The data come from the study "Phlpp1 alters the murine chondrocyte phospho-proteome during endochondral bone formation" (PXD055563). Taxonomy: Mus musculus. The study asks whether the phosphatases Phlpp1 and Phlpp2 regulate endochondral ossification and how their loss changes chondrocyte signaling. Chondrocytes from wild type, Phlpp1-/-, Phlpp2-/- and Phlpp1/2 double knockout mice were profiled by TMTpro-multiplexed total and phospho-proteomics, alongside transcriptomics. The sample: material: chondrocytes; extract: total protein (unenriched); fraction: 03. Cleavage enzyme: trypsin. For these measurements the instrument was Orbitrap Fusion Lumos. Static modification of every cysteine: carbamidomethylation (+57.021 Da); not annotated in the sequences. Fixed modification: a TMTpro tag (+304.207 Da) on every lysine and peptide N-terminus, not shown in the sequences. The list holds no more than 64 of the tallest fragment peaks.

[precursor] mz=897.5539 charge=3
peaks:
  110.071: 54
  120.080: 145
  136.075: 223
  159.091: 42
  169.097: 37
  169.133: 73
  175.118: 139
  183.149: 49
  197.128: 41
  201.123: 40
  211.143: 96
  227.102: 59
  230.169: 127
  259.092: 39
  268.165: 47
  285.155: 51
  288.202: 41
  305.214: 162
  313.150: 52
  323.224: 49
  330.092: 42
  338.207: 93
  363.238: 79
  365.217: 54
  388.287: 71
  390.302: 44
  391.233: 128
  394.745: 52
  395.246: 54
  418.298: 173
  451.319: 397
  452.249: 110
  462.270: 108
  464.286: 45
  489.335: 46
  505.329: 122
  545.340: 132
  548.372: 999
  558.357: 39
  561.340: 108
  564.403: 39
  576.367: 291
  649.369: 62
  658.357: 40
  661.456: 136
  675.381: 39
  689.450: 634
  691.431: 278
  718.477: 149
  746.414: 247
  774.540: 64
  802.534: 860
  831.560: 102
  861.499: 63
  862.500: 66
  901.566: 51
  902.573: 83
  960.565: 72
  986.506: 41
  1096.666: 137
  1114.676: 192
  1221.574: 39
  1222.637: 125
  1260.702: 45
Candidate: LSALLPSQPPPVAVNALGLPK, very high, 99%
PTMs: only the fixed ones
Chemical formula: C113[13C]14H214N26[15N]4O32
Intensity explained: 64%
Cleavages seen: 12 of 20
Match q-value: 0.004
Protein: Palladin (Palld, Q9ET54)
Taxon: Mus musculus
Peak assignments:
| m/z | ion |
|---|---|
| 169.133 | PV-CO internal |
| 183.149 | LP-CO internal |
| 197.128 | PV internal |
| 211.143 | LP internal |
| 268.165 | PVA internal |
| 285.155 | AVN internal |
| 305.214 | intact tag |
| 313.150 | PSQ internal |
| 365.217 | PPVA internal |
| 390.302 | a_1 |
| 391.233 | PPPV internal |
| 418.298 | b_1 |
| 451.319 | y_1 |
| 462.270 | PPPVA internal |
| 464.286 | PPVAV internal |
| 505.329 | b_2 |
| 548.372 | y_2 |
| 558.357 | y_8 2+ |
| 561.340 | PPPVAV internal |
| 576.367 | b_3 |
| 661.456 | y_3 |
| 689.450 | b_4 |
| 718.477 | y_4 |
| 774.540 | a_5 |
| 802.534 | b_5 |
| 831.560 | y_5 |
| 1096.666 | b_8-H2O |
| 1114.676 | b_8 |